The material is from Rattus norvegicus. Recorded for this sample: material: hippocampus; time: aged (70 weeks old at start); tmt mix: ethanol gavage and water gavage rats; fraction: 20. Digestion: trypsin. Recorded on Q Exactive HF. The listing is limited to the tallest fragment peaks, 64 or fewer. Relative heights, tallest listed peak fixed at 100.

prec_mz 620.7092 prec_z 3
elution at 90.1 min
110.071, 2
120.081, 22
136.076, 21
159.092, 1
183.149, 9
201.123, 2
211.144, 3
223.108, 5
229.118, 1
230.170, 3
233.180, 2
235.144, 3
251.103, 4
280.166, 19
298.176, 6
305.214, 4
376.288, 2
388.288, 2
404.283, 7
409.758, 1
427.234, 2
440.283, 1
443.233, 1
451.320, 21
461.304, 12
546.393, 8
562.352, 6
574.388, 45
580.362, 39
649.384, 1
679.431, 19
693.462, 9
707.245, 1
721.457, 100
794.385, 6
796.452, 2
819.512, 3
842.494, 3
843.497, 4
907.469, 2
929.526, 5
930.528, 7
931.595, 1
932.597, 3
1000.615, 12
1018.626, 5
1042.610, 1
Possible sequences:
- (+304.21)-VGIFPISYVEK(+304.21), probability 0.99
Modifications: a TMTpro tag on the N-terminus and a TMTpro tag on K11
Elemental formula: C77[13C]14H144N14[15N]4O22
Theoretical neutral mass: 1859.1054 Da
Precursor mass error: +0.2 ppm
Matched intensity: 89%
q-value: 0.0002
Measured neutral mass: 1859.106 Da
Order taken from the database: none
Fragment ions: imm(F) (120.081); imm(Y) (136.076); internal-PI-CO (183.149); internal-IS (201.123); internal-PI (211.144); internal-SY-CO (223.108); internal-VE (229.118); internal-SY (251.103); internal-PIS-H2O (280.166); internal-PIS (298.176); whole tag (305.214); a1 (376.288); b1 (404.283); y1 (451.320); b2 (461.304); a3 (546.393); y2-H2O (562.352); b3 (574.388); y2 (580.362); y3 (679.431); a4 (693.462); b4 (721.457); y4 (842.494); y5 (929.526); b6 (931.595); b7-H2O (1000.615); b7 (1018.626); y6 (1042.610)